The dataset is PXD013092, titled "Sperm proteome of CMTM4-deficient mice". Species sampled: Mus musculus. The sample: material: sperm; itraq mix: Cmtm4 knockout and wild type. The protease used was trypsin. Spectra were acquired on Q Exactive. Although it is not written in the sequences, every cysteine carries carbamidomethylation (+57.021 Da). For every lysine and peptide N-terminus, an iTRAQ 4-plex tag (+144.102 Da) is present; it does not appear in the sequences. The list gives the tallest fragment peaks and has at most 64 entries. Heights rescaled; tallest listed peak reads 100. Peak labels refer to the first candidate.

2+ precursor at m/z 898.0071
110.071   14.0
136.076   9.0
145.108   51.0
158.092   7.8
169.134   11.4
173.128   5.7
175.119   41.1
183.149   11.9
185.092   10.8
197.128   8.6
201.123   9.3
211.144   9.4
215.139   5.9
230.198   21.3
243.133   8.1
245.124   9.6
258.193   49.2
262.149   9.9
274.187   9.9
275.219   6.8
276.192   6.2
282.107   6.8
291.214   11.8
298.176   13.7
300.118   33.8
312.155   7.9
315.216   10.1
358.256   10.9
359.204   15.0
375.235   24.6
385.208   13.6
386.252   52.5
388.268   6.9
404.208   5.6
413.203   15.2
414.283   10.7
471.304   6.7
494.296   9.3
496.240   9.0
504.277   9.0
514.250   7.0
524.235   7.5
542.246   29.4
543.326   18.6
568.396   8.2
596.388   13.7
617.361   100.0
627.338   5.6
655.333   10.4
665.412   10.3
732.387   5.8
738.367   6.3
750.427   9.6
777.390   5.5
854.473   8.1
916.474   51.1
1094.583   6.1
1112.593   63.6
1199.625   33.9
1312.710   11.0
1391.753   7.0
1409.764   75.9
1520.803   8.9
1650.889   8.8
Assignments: y1 = 175.119; y2 = 262.149; y3 = 375.235; y4 = 504.277; y5 = 617.361; y6 = 732.387; y8 = 916.474; y10 = 1112.593; y11 = 1199.625; y12 = 1312.710; y13 = 1409.764; b1 = 258.193; b2 = 386.252; b4 = 596.388; y1-NH3 = 158.092; y2-NH3 = 245.124; y10-H2O = 1094.583; y13-H2O = 1391.753; y14-NH3 = 1520.803; b5-H2O = 665.412; a1 = 230.198; a2 = 358.256; a4 = 568.396; int(PV-CO) = 169.134; int(LS-CO) = 173.128; int(PL-CO) = 183.149; int(SP) = 185.092; int(PV) = 197.128; int(LS) = 201.123; int(PL) = 211.144; int(IE-CO) = 215.139; int(IE) = 243.133; int(PSD-H2O) = 282.107; int(PLS) = 298.176; int(PSD) = 300.118; int(PSDI) = 413.203; int(PLSPV) = 494.296; int(PVPSD) = 496.240; int(PSDIE) = 542.246; int(PSDIEI) = 655.333; intact tag = 145.108
Peptide: LQPLSPVPSDIEISR [high, 99%]
Modifications: only the fixed ones | Chemical formula: C77[13C]3H135N20[15N]O25 | Mass error: -0.7 ppm | Backbone bonds with an ion: 12 of 14 | From protein: Monofunctional C1-tetrahydrofolate synthase, mitochondrial (Mthfd1l, Q3V3R1) | Position in protein: 352-366 | Organism: Mus musculus